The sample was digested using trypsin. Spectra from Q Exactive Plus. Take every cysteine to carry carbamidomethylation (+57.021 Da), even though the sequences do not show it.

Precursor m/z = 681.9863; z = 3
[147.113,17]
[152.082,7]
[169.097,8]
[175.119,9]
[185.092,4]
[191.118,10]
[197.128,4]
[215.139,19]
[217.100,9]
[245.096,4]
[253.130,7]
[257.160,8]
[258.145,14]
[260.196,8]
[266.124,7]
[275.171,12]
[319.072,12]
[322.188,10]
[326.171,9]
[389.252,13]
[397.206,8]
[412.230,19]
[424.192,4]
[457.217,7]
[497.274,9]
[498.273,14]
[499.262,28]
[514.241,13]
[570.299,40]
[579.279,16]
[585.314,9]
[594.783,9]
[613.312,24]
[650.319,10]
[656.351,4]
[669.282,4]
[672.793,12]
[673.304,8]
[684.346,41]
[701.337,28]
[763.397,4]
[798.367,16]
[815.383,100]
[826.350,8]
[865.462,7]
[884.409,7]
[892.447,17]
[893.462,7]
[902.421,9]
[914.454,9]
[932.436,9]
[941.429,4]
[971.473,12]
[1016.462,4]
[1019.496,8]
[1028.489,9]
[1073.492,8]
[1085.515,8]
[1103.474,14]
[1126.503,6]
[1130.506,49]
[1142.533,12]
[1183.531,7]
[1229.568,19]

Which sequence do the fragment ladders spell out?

Charge 3+ and m/z 681.9863 put the neutral mass of the precursor at 2042.937 Da.

y ladder, starting at 19.018 for water plus a proton, read from the C-terminus:
y1 147.113: +128.095 = K
y2 275.171: +128.058 = Q
y3 412.230: +137.059 = H
y4 499.262: +87.032 = S
y5 570.299: +71.037 = A
y6 701.337: +131.038 = M
y8 914.454: +213.117 = tentatively G + R, or N + V, order unknown
y9 971.473: +57.019 = G
y10 1028.489: +57.016 = G
y11 1085.515: +57.026 = G
y12 1142.533: +57.018 = G
From the final y ion to the whole peptide (MH+): 901.41 = residues left unassigned

The b ladder begins at 1.007 (a proton) and is read from the N-terminus:
b 457.217: +456.210 = residues left unassigned
b 514.241: +57.024 = G
b 613.312: +99.071 = V
b 684.346: +71.034 = A
b 815.383: +131.037 = M
b 902.421: +87.038 = S
b 1016.462: +114.041 = tentatively N, or G + G
b 1073.492: +57.030 = G
b 1130.506: +57.014 = G
b 1229.568: +99.062 = V

From b 1229.568, y 701.337 and the neutral mass: 114.05 = N

From these steps alone: [456.210]GVAMSGGGGVNMASHQK.

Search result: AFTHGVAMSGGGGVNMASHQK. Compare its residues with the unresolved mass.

456.210 Da is AFTH, whose residues add up to 456.212.
The whole peptide comes to 2042.941 Da, against 2042.937 measured.

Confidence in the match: confident, 99%
Peak identities:
  815.383 b8
  1130.506 b13
  684.346 b7
  570.299 y5
  701.337 y6
  499.262 y4
  613.312 b6
  1229.568 b14
  412.230 y3
  147.113 y1
  258.145 y2-NH3
  514.241 b5
  275.171 y2
  1142.533 y12
  971.473 y9
  191.118 a2
  914.454 y8
  902.421 b9
  585.314 a6
  1028.489 y10
  257.160 y2-H2O
  1085.515 y11
  1073.492 b12
  884.409 b9-H2O
  457.217 b4
  266.124 int(HQ)
  941.429 b10-H2O
  424.192 int(ASHQ)
  656.351 a7
  1016.462 b11